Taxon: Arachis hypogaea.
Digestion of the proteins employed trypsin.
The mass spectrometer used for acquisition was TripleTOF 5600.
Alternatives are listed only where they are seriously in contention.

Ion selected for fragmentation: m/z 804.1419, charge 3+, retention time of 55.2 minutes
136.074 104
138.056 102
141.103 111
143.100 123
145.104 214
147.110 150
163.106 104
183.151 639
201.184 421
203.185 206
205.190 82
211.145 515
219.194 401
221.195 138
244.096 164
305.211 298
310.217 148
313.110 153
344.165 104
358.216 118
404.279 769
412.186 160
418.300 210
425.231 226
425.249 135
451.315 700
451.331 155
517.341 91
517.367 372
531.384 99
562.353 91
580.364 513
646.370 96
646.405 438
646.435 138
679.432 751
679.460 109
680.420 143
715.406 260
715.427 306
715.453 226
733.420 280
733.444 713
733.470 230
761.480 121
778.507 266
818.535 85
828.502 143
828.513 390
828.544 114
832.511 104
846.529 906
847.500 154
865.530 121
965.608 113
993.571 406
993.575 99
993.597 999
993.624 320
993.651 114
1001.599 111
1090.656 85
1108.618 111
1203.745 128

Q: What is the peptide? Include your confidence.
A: {"[iTRAQ8plex]-VLESIFPIVDQSVVEK[iTRAQ8plex]": "near certain"}

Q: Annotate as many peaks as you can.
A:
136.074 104 ?
138.056 102 ?
141.103 111 ?
143.100 123 ?
145.104 214 ?
147.110 150 ?
163.106 104 ?
183.151 639 int. PI-CO
201.184 421 ?
203.185 206 ?
205.190 82 ?
211.145 515 int. PI
219.194 401 ?
221.195 138 ?
244.096 164 int. DQ
305.211 298 ?
310.217 148 ?
313.110 153 ?
344.165 104 ?
358.216 118 int. IFP
404.279 769 b1
412.186 160 ?
418.300 210 ?
425.231 226 ?
425.249 135 ?
451.315 700 y1
451.331 155 ?
517.341 91 ?
517.367 372 b2
531.384 99 ?
562.353 91 y2-H2O
580.364 513 y2
646.370 96 ?
646.405 438 b3
646.435 138 ?
679.432 751 y3
679.460 109 ?
680.420 143 ?
715.406 260 ?
715.427 306 b4-H2O
715.453 226 ?
733.420 280 ?
733.444 713 b4
733.470 230 ?
761.480 121 y4-NH3
778.507 266 y4
818.535 85 a5
828.502 143 ?
828.513 390 b5-H2O
828.544 114 ?
832.511 104 ?
846.529 906 b5
847.500 154 ?
865.530 121 y5
965.608 113 ?
993.571 406 ?
993.575 99 ?
993.597 999 b6
993.624 320 ?
993.651 114 ?
1001.599 111 ?
1090.656 85 b7
1108.618 111 y7
1203.745 128 b8

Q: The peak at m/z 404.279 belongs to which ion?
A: m/z 404.279 is b1: the first residue (V), charge 1+.